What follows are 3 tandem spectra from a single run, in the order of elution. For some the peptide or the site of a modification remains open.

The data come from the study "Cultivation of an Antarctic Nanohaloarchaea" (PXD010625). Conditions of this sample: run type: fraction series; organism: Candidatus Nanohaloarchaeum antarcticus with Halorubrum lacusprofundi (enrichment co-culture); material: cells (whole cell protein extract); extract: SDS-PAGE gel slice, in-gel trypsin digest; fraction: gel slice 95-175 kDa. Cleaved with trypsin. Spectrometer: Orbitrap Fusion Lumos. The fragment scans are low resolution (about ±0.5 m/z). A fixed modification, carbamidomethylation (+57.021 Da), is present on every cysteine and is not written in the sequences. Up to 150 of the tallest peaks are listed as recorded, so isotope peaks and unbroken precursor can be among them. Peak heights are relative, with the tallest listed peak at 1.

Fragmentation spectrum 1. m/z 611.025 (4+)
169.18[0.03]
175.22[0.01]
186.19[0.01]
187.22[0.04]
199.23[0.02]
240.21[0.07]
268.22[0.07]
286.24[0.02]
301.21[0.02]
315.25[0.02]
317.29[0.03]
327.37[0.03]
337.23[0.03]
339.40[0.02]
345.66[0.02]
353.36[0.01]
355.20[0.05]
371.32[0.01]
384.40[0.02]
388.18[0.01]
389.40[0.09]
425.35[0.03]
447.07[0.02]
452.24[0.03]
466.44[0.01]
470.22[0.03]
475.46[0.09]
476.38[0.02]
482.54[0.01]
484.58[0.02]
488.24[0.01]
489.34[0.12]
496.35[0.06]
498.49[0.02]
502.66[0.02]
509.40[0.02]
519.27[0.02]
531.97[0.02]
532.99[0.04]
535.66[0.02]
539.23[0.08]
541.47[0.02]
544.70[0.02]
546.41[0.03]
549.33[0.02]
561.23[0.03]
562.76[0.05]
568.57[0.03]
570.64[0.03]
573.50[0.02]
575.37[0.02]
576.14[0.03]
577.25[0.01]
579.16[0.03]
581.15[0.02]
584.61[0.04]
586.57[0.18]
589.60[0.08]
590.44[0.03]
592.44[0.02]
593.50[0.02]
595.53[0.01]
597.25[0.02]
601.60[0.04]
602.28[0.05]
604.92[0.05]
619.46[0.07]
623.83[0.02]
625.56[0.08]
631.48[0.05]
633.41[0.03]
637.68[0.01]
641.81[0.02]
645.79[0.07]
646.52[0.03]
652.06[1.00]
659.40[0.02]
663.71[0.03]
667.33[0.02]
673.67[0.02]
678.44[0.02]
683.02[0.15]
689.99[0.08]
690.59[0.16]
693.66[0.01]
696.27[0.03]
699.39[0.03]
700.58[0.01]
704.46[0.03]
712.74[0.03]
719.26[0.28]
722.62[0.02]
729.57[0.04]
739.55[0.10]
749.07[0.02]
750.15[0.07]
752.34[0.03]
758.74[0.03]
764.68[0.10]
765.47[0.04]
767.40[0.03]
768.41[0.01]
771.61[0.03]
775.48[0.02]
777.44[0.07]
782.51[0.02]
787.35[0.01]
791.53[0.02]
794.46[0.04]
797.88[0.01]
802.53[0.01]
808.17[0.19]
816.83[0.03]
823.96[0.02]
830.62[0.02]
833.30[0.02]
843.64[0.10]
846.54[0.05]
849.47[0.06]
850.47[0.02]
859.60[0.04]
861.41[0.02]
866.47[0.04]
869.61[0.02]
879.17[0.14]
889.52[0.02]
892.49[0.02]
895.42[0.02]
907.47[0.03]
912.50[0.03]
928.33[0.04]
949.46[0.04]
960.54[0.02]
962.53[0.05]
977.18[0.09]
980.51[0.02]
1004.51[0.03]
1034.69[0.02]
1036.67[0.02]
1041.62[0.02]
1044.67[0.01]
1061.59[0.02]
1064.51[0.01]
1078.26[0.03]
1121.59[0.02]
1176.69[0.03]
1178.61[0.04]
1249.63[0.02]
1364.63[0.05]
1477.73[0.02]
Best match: EGVSDPVAAHIDAGGDGDSGHAYSR as its M+1 isotope (confidence 99%)
Elemental formula: C100H150N32O40
Marked peaks: 652.06 = y20^3+, 719.26 = y22^3+, 808.17 = y16^2+, 586.57 = y18^3+, 690.59 = y6, 683.02 = y14^2+, 879.17 = y18^2+, 843.64 = y17^2+, 739.55 = y15^2+, 475.46 = y9^2+, 977.18 = y20^2+, 389.40 = y7^2+, 625.56 = y13^2+, 268.22 = b3-H2O, 777.44 = y7, 496.35 = y4, 1364.63 = y14, 355.20 = b4-H2O, 187.22 = b2, 1178.61 = y12, 949.46 = y9, 169.18 = b2-H2O, 425.35 = y3, 470.22 = b5-H2O, 633.41 = y5, 1249.63 = y13, 1477.73 = y15, 1034.69 = y21^2+

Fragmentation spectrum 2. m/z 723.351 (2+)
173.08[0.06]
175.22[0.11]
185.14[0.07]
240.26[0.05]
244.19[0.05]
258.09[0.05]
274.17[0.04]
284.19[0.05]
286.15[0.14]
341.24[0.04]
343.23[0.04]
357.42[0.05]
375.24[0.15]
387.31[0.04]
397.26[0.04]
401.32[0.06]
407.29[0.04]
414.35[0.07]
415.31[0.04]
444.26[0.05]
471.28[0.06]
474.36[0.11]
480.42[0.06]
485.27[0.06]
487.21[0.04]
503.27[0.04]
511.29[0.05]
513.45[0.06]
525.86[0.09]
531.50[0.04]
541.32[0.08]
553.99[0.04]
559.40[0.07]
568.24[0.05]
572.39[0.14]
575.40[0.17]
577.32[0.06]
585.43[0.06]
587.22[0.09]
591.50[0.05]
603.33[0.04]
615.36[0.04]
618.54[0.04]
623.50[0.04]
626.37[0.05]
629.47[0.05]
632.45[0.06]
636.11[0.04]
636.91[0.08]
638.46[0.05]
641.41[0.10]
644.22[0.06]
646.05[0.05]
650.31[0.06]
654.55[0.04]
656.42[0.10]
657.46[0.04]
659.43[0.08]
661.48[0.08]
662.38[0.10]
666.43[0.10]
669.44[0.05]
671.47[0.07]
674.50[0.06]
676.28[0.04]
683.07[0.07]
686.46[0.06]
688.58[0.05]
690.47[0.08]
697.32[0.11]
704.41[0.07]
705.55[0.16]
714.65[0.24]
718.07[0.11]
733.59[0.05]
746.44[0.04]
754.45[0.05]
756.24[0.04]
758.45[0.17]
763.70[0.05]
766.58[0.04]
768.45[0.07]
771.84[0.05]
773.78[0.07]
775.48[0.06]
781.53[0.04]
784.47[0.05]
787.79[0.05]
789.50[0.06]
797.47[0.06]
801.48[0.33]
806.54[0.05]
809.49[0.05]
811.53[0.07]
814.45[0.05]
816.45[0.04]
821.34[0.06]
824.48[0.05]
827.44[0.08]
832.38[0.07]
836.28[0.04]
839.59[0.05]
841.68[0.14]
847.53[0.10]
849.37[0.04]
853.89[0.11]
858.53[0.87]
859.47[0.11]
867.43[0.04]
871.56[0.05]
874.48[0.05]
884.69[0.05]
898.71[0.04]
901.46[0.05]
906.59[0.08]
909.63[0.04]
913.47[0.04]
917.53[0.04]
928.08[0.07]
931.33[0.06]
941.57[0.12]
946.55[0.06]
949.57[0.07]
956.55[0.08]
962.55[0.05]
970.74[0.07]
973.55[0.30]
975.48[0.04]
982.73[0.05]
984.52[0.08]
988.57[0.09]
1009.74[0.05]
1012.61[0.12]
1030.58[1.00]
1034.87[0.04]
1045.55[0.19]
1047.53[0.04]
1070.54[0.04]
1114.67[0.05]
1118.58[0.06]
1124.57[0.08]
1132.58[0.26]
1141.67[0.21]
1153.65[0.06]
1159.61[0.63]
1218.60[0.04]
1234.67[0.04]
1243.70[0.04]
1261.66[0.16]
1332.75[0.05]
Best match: DGIEGDGPETVTVR as its M+1 isotope (confidence 99%)
Elemental formula: C59H97N17O25
Marked peaks: 1030.58 = y10, 858.53 = y8, 1159.61 = y11, 801.48 = y7, 973.55 = y9, 1141.67 = y11-H2O, 575.40 = y5, 375.24 = y3, 286.15 = b3, 1012.61 = y10-H2O, 859.47 = y8 isotope, 175.22 = y1, 474.36 = y4, 656.42 = y13-H2O^2+, 587.22 = b6, 636.91 = y12^2+, 956.55 = y9-NH3, 704.41 = y6, 686.46 = y6-H2O, 173.08 = b2, 644.22 = b7, 444.26 = a5, 626.37 = b7-H2O, 784.47 = y7-NH3, 397.26 = b4-H2O, 1070.54 = b11, 387.31 = a4, 274.17 = y2

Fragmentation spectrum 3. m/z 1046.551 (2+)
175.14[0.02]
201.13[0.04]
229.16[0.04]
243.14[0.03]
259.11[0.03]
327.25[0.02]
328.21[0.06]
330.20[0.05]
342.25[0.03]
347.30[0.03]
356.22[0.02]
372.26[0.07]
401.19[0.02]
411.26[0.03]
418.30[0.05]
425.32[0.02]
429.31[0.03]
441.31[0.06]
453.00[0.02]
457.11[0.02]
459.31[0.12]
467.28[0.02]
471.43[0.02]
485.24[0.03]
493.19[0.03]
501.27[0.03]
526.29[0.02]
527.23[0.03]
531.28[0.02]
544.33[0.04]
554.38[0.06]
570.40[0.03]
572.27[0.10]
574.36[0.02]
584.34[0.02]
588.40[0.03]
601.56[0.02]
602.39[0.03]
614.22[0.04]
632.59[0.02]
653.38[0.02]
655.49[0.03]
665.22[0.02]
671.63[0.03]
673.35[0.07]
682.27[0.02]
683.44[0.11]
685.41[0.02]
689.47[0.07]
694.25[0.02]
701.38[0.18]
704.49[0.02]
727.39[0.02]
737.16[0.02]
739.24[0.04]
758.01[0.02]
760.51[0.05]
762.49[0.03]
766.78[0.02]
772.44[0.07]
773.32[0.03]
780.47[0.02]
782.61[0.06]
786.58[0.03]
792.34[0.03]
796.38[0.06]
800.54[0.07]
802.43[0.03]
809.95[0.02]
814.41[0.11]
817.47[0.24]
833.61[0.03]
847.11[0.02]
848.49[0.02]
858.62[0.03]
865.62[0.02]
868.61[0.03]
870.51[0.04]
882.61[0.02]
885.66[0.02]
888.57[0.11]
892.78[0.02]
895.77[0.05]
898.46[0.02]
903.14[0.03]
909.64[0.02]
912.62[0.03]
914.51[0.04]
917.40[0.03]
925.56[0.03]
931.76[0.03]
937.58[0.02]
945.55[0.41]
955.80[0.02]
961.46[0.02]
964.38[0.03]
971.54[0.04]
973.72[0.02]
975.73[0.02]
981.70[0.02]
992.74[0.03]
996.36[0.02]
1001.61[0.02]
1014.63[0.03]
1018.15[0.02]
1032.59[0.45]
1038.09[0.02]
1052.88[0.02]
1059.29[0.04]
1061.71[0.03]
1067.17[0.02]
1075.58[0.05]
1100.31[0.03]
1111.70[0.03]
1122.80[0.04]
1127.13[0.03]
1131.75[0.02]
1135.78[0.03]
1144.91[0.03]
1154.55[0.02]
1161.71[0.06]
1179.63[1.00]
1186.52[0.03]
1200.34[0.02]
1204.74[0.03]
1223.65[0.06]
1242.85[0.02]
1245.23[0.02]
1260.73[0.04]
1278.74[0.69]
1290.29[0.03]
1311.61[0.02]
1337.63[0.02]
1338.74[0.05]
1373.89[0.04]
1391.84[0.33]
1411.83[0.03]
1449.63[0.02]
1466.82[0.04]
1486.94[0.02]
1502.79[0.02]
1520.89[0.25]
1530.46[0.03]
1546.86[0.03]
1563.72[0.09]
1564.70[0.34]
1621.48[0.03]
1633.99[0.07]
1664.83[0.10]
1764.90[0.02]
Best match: not identified